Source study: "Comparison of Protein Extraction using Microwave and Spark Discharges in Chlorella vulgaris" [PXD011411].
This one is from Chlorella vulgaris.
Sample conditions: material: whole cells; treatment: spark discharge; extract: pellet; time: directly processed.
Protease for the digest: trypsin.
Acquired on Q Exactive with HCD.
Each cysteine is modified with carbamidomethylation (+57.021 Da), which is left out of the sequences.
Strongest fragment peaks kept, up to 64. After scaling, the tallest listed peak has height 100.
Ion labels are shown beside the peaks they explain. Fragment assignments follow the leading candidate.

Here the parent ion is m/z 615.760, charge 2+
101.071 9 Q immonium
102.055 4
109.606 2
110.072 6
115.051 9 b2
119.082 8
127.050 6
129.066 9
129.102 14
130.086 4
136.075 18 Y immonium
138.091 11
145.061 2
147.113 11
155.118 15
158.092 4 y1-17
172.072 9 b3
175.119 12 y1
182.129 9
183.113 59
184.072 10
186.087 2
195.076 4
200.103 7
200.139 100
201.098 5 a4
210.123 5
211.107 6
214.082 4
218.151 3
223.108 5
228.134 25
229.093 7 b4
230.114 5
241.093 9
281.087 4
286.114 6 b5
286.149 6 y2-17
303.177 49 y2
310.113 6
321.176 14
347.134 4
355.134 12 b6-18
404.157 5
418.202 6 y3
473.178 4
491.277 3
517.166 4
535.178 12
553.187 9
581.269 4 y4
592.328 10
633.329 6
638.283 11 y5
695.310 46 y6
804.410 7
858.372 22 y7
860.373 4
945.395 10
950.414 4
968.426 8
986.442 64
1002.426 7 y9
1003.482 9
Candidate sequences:
- GGGGGSYGGYDQR	secure
Modifications: none; Calculated monoisotopic mass: 1229.5061 Da; Share of listed intensity explained: 31%; Bonds covered: 11 of 12; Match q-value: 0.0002; Source protein: RRM domain-containing protein (D9Q98_008622, A0A9D4TIB0); Protein positions: 230-242; Protein's organism: Chlorella vulgaris; Observed mass: 1229.505 Da